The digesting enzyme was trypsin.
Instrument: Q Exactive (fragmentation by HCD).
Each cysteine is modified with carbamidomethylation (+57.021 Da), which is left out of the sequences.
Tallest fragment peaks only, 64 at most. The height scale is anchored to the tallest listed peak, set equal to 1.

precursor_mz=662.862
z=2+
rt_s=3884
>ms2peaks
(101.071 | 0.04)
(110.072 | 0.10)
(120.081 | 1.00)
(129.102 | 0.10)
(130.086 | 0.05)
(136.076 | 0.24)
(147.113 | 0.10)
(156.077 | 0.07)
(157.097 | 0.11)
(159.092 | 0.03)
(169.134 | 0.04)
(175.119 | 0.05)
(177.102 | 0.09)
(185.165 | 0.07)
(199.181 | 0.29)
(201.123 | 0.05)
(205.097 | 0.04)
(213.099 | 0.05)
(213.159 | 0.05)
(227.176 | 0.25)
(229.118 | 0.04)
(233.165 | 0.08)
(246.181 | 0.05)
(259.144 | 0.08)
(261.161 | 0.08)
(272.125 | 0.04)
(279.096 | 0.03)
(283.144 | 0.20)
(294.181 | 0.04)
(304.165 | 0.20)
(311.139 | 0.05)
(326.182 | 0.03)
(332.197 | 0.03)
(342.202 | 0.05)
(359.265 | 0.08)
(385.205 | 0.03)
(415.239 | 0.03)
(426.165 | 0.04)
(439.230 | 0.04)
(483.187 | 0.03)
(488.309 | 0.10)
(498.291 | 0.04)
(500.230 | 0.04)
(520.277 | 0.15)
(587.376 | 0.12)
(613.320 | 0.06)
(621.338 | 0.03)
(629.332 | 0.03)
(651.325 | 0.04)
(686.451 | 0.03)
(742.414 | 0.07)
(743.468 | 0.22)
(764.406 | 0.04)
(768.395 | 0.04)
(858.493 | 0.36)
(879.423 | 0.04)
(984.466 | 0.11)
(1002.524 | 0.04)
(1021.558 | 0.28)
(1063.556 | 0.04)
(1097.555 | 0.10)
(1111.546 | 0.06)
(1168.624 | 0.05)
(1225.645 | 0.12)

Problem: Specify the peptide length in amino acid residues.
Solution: The peptide is 12 residues long.

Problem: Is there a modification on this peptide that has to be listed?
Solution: The answer is no.

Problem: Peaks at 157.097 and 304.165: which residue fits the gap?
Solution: Between the peaks lies a gap of 147.068, matching phenylalanine (F), for which the residue mass is 147.068.

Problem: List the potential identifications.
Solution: VGFYDGVVELVK
Assignment confidence: 99%

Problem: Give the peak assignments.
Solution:
- 120.081: F immonium
- 129.102: a2
- 130.086: y1-NH3
- 136.076: Y immonium
- 147.113: y1
- 157.097: b2
- 177.102: internal GF-CO
- 185.165: internal LV-CO
- 201.123: internal VE-CO
- 205.097: internal GF
- 213.159: internal LV
- 229.118: internal VE
- 246.181: y2
- 272.125: internal DGV
- 279.096: internal YD
- 283.144: internal FY-CO
- 304.165: b3
- 311.139: internal FY
- 342.202: internal VEL
- 359.265: y3
- 385.205: internal GVVE
- 426.165: internal FYD
- 483.187: internal GFYD
- 488.309: y4
- 587.376: y5
- 686.451: y6
- 743.468: y7
- 858.493: y8
- 1021.558: y9
- 1168.624: y10
- 1225.645: y11

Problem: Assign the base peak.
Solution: mz=120.081; ion=F immonium; description=the immonium ion of phenylalanine

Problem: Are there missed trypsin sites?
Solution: Count: 0.

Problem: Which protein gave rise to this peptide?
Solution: Ankyrin repeat protein (PSYICH_LOCUS1982, A0A9P0CG26), residues 259 to 270.

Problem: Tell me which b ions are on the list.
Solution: b2 and b3.